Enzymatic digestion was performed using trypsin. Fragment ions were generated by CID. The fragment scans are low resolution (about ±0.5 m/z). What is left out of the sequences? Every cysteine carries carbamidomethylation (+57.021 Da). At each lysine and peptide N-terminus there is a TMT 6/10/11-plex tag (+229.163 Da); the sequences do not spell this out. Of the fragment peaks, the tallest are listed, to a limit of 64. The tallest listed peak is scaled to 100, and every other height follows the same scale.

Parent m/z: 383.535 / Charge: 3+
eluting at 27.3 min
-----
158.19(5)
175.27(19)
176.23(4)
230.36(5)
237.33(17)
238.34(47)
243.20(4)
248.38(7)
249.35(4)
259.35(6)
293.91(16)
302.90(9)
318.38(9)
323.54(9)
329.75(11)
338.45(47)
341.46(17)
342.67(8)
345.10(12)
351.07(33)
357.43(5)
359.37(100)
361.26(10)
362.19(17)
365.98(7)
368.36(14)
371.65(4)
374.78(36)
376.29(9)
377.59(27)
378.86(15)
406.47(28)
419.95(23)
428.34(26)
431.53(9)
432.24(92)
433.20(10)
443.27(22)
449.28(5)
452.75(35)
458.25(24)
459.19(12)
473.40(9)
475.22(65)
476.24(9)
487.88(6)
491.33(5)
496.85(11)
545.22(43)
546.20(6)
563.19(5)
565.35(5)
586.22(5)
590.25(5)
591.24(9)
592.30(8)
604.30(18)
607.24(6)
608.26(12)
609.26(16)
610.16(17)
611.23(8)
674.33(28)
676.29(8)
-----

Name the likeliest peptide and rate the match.
SDIEHYR
Match confidence: 99%

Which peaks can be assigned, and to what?
ion	m/z
y1-NH3	158.19
y1	175.27
y3^2	238.34
y4^2	302.90
y5^2	359.37
precursor-H2O^3	377.59
b5^2	406.47
b2	432.24
b2+i	433.20
y3-NH3	458.25
y3	475.22
y3+i	476.24
b6^2	487.88
b3	545.22
b3+i	546.20
y4	604.30
b4	674.33

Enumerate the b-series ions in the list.
b2, b3, b4, b5 and b6.